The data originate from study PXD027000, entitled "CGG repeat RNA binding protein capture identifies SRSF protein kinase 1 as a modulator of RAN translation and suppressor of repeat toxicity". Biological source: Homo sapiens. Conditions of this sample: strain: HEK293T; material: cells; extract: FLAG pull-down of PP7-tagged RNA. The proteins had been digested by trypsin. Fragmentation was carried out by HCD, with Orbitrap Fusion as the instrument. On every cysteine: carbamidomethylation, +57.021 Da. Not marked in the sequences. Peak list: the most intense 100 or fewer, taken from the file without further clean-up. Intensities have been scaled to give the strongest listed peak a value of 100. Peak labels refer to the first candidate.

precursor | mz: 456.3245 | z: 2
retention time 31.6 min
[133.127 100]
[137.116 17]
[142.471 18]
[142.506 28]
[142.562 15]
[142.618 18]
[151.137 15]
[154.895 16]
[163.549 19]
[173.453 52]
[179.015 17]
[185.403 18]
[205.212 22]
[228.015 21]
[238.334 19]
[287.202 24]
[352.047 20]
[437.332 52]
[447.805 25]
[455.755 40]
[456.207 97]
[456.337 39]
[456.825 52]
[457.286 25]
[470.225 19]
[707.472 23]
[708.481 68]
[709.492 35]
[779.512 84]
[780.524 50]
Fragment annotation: y1 +K(+4.03) (151.137), y4 +PGK(+4.03) (437.332), y7 +AVT (708.481), y8 +A (779.512), y1-H2O (133.127), p-NH3++ (447.805), internal PGK(+4.03) (287.202)
Proposed peptide: K(+4.03)AAVTPGK(+4.03)K(+4.03) - 99%
Modified residues: a SILAC label on K1, a SILAC label on K8 and a SILAC label on K9
Precursor mass error: -1.0 ppm
Intensity explained: 35%
Bonds covered: 4 of 8
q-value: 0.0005
Organism: Homo sapiens